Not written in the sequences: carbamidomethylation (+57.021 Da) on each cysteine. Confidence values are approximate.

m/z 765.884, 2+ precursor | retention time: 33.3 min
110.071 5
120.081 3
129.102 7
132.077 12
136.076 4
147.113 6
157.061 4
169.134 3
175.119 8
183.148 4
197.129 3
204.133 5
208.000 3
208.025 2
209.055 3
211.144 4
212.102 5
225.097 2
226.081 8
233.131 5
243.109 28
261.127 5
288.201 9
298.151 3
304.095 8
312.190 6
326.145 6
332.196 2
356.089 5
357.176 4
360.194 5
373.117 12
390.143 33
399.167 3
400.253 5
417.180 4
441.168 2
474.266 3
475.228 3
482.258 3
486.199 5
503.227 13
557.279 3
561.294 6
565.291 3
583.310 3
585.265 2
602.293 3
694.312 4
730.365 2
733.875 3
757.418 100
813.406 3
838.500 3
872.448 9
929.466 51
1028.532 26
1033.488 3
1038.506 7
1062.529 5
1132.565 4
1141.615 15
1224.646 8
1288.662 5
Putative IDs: {"NQM[+15.9949]LVGDPVSGEIR": "very high"}
Formula: C63H107N19O23S
Cleavages seen: 10 of 13
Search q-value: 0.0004
Observed mass: 1529.753 Da
Specificity: one end was not made by the enzyme
Residues the ladder does not order: N1-Q2, P8-V9, G11-E12
Fragment ions:
169.134: internal PV-CO
175.119: y1
197.129: internal PV
225.097: b2-H2O
226.081: b2-NH3
233.131: internal M[+15.9949]L-CO
243.109: b2
261.127: internal M[+15.9949]L
288.201: y2
326.145: b3-CH4SO
360.194: internal M[+15.9949]LV
373.117: b3-NH3
390.143: b3
474.266: y4
475.228: a4
486.199: b4-NH3
503.227: b4
561.294: y5
583.310: internal PVSGEI
585.265: b5-NH3
602.293: b5
757.418: y7
872.448: y8
929.466: y9
1028.532: y10
1141.615: y11
1288.662: y12

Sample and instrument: Protease for the digest: trypsin. Precursors were fragmented using HCD; instrument: Q Exactive.